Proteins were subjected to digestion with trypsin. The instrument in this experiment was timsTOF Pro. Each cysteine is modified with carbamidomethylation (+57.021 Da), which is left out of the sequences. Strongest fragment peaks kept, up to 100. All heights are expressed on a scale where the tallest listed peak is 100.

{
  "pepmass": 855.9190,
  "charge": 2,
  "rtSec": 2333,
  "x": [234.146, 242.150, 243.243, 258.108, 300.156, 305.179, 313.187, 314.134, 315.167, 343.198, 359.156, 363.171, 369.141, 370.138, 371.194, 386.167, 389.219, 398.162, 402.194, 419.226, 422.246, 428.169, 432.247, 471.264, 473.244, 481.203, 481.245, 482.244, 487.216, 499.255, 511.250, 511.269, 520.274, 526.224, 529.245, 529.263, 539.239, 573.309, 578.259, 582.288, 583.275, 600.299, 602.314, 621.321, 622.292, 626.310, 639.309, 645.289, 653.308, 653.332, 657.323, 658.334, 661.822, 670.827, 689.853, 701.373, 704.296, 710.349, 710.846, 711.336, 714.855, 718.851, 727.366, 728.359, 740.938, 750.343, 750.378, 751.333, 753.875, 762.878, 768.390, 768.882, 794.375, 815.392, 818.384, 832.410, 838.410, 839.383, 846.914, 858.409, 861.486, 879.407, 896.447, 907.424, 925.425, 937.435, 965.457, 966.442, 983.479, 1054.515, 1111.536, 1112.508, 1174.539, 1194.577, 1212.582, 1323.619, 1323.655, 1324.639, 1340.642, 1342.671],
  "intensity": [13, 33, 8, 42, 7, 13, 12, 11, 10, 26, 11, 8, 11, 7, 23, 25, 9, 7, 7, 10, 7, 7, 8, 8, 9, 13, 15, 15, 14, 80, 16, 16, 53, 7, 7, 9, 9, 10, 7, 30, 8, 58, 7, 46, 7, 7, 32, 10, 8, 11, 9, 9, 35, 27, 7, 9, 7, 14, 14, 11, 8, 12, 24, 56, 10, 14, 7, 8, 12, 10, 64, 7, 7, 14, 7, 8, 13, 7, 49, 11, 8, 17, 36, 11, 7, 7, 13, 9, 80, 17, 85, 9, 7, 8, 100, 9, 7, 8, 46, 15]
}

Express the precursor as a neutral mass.
M = (m/z − 1.00728) × 2 = 1709.823 Da.

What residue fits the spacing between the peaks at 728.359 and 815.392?
Gap 87.033: serine (S), residue mass 87.032.

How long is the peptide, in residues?
A total of 17 residues.

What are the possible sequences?
ADALQTGASQFTTNASK
Confidence: 99%

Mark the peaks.
1212.582 y(12) | 1111.536 y(11) | 983.479 y(9) | 499.255 b(5) | 768.390 y(7) | 600.299 b(6) | 728.359 b(8) | 520.274 y(5) | 846.914 precursor-H2O++ | 1340.642 y(13) | 621.321 y(6) | 258.108 b(3) | 896.447 y(8) | 661.822 y(13)-H2O++ | 242.150 int LQ | 639.309 b(7)-H2O | 582.288 b(6)-H2O | 670.827 y(13)++ | 343.198 a(4) | 727.366 y(14)++ | 371.194 b(4) | 1054.515 y(10) | 481.245 b(5)-H2O | 710.349 b(8)-H2O | 815.392 b(9) | 965.457 y(9)-H2O | 234.146 y(2) | 305.179 y(3) | 753.875 y(15)-H2O++ | 718.851 y(14)-NH3++ | 313.187 int ALQ | 711.336 b(8)-NH3 | 419.226 y(4) | 762.878 y(15)++ | 657.323 b(7) | 1323.619 y(13)-NH3 | 966.442 y(9)-NH3 | 583.275 b(6)-NH3 | 1194.577 y(12)-H2O | 300.156 int DAL | 925.425 b(10)-H2O | 750.378 y(7)-H2O | 402.194 y(4)-NH3 | 1174.539 b(12)-NH3

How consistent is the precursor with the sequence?
+0.8 ppm, based on a calculated m/z of 855.9183.

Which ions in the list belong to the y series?
y2, y3, y4, y5, y6, y7, y8, y9, y10, y11, y12, y13, y14 and y15.

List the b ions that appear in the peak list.
b3, b4, b5, b6, b7, b8 and b9.

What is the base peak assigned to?
m/z 1212.582 is labelled y(12), which refers to the last 12 residues (TGASQFTTNASK), charge 1+.